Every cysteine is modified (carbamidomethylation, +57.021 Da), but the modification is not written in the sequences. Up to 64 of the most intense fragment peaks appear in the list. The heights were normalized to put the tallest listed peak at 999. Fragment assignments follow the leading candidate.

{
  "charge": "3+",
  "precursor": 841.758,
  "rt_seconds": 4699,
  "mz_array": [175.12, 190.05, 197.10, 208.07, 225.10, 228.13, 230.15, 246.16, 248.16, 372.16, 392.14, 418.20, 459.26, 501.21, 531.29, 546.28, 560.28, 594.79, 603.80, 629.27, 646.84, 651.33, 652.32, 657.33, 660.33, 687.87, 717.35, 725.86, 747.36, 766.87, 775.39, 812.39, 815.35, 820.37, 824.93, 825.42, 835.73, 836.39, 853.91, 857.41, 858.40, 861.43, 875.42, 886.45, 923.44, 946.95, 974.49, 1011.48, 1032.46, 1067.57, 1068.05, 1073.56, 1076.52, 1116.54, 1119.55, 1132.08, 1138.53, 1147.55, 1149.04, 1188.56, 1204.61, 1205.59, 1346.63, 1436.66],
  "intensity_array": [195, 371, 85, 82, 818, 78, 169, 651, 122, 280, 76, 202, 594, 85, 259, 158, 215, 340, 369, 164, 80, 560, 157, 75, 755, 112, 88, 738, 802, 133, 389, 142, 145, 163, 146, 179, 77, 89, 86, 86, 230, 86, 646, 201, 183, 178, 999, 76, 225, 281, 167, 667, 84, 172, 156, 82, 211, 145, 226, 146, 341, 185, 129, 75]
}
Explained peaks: 175.12 is y1, 246.16 is y2, 418.20 is y4, 531.29 is y5, 660.33 is y6, 747.36 is y7, 875.42 is y8, 974.49 is y9, 1073.56 is y10, 1204.61 is y11, 923.44 is b9, 1119.55 is b11, 560.28 is b11²⁺, 603.80 is b12²⁺, 725.86 is b14²⁺, 775.39 is b15²⁺, 824.93 is b16²⁺, 857.41 is y8-H2O, 858.40 is y8-NH3, 594.79 is b12-H2O²⁺, 766.87 is b15-NH3²⁺, 228.13 is internal VQ, 825.42 is b16²⁺ M+1
Proposed peptides: {"KN[Deamidated]GNHVANSPVSIMVVQSEIGDAR": "very likely, 85%", "KNGN[Deamidated]HVANSPVSIMVVQSEIGDAR": "long shot, 10%"}
Intensity explained: 54%
Bonds covered: 13 of 23
Organism: Homo sapiens
Measured neutral mass: 2522.252 Da

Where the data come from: Sample origin: Homo sapiens. Sample details: material: colon mucosal biopsy (sigmoid colon); clinical group: healthy; treatment: RNAlater; time: 0 min before stabilization; method: label-free nanoLC-MS/MS, Q Exactive Plus, positive HCD. Proteins were digested with trypsin. Fragmentation type: HCD.